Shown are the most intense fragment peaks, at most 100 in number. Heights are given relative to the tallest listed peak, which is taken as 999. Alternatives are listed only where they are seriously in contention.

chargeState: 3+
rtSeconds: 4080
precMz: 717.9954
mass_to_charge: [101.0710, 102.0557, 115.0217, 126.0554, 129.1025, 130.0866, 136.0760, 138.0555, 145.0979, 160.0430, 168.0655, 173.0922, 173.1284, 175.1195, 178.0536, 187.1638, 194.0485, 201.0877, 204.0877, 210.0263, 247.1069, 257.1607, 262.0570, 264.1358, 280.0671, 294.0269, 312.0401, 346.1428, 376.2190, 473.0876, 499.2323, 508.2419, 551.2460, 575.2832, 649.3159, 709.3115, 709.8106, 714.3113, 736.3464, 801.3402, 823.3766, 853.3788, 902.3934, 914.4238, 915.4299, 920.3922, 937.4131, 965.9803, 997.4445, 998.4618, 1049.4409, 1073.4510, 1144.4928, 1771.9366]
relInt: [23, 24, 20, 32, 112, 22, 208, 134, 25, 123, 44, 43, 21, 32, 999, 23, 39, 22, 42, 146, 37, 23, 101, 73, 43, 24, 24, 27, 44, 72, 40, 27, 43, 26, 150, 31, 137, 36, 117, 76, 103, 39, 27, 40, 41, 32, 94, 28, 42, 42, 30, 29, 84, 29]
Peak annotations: 376.22 -> y3 +TQK, 649.32 -> y6 +GTD, 736.35 -> y7 +S, 823.38 -> y8 +S, 937.41 -> y9 +N, 551.25 -> b5, 714.31 -> b6 +Y, 801.34 -> b7 +S, 914.42 -> b8 +L, 508.24 -> b9^2+ +T, 129.10 -> y1-H2O, 130.09 -> y1-NH3, 257.16 -> y2-H2O, 920.39 -> y9-NH3, 1049.44 -> y10-NH3, 499.23 -> b9-H2O^2+, 101.07 -> imm Q, 102.06 -> imm E, 136.08 -> imm Y, 915.43 -> b8 isotope
Match: KDSGYYSLTAENSSGTDTQK
Confidence: confident, 99%
Molecular formula: C89H138N24O38; Intensity explained: 33%; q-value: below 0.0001; Source protein: Titin (TTN, Q8WZ42); Position in protein: 19891-19910; Observed mass: 2150.964 Da; Residues the ladder does not order: K1-Y5, A10-E11, G15-D17, T18-K20

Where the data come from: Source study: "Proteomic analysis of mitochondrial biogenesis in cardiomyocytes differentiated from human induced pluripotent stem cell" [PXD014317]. Organisms in this study: Homo sapiens and Mus musculus. Experimental condition: material: iPSC-derived cardiomyocytes; time: day 39 of differentiation; extract: mitochondria-enriched protein extract. Enzymatic digestion was performed using trypsin. Instrument | Q Exactive.